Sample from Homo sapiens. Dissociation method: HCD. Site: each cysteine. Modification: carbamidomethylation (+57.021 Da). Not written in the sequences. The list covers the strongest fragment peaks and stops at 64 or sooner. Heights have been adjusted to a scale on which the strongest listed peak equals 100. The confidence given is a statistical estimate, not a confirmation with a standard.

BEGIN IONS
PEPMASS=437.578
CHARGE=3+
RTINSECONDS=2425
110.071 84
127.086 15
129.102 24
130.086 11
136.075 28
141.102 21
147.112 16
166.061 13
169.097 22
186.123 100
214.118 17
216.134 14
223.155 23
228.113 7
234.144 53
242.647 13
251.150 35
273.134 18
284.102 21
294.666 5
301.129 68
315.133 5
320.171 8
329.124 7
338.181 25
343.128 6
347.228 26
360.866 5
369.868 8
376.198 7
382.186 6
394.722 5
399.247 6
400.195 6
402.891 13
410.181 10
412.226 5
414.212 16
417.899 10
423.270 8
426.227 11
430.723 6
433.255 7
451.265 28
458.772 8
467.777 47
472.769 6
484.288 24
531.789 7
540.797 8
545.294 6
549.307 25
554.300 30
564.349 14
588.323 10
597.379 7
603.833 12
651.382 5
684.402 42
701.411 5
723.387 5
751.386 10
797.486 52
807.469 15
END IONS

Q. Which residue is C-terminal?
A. It is lysine (K).

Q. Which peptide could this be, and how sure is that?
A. NVYHLSIHISK 0.99

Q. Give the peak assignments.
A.
110.071,imm. H
129.102,y1-H2O
130.086,y1-NH3
136.075,imm. Y
147.112,y1
186.123,a2
214.118,b2
216.134,y2-H2O
223.155,internal-HL-CO
234.144,y2
242.647,y4 2+
251.150,internal-HL
273.134,internal-YH-CO
301.129,internal-YH
320.171,internal-HLS-H2O
338.181,internal-HLS
347.228,y3
399.247,y7 2+
400.195,internal-VYH
414.212,internal-YHL
451.265,internal-HLSI
458.772,y8-H2O 2+
467.777,y8 2+
484.288,y4
540.797,y9-NH3 2+
549.307,y9 2+
684.402,y6
797.486,y7